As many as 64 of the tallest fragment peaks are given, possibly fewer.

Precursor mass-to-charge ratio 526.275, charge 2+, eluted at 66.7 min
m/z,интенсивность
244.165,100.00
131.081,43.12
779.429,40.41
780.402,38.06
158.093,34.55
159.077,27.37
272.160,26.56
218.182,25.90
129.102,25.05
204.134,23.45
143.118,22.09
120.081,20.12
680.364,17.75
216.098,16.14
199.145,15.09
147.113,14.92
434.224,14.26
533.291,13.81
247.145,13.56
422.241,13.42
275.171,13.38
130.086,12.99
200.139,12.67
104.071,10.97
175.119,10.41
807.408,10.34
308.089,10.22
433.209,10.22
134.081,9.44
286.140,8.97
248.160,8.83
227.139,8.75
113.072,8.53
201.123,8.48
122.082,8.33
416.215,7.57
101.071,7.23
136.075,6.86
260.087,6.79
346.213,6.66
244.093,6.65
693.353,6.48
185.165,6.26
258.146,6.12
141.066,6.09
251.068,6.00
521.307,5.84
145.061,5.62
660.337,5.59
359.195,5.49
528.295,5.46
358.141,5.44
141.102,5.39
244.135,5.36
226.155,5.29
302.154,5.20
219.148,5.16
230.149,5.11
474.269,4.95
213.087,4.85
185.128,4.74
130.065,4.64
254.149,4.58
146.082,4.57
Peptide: ASLSD(+57.02)IGFGK (probable)
Modifications: carbamidomethylation on D5; Molecular formula: C46H74N12O16; Calculated monoisotopic mass: 1050.5346 Da; Intensity explained: 42%; Bond coverage: 6 of 9; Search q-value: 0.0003; Species: Homo sapiens; Observed mass: 1050.535 Da
Interpreted peaks:
120.081	immonium F
129.102	y(1)-H2O
130.086	y(1)-NH3
131.081	a(2)
141.066	b(2)-H2O
147.113	y(1)
159.077	b(2)
204.134	y(2)
244.165	a(3)
254.149	b(3)-H2O
272.160	b(3)
359.195	b(4)
521.307	y(5)
693.353	y(6)
780.402	y(7)

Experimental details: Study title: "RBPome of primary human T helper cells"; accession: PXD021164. Sample origin: Homo sapiens. Peptides were generated by digestion with trypsin. How were the spectra acquired? On Q Exactive HF, using HCD.